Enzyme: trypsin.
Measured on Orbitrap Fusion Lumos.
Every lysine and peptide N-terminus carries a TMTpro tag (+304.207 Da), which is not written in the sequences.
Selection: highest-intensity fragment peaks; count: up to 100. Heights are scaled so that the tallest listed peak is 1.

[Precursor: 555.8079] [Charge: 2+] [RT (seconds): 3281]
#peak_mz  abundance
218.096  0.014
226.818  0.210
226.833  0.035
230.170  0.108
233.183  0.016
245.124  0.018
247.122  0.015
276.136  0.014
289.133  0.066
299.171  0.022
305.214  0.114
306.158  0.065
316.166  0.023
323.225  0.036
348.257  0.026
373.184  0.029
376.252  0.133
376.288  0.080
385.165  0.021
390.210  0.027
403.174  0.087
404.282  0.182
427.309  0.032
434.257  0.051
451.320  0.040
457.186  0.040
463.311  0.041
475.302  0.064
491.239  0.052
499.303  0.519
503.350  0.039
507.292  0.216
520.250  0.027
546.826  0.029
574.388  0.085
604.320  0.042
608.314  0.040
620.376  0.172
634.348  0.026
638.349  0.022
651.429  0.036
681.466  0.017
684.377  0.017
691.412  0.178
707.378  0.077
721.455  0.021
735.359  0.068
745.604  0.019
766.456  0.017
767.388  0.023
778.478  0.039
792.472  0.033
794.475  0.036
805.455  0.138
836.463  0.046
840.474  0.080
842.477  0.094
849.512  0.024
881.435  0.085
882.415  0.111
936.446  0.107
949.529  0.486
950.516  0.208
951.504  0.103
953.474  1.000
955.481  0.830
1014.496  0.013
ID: AMLANMR - very strong
Formula: C40[13C]7H84N12[15N]2O12S2
Monoisotopic mass: 1109.6010 Da
Precursor error: +0.2 ppm
Bonds covered: 5 of 6
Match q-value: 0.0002
Peaks accounted for: b2 = 507.292 | b4 = 691.412 | b3 = 620.376 | b5 = 805.455 | b1 = 376.252 | tag ion = 305.214 | y3-NH3 = 403.174 | y6 = 735.359 | y2-NH3 = 289.133 | y2 = 306.158 | y4 = 491.239 | y5 = 604.320 | a1 = 348.257
Likely also present: VVAFGASR (2+), giving y4 = 390.210 | b2 = 503.350 | b3 = 574.388 | y6 = 608.314 | y7 = 707.378 | b4 = 721.455 | b5 = 778.478 | b6 = 849.512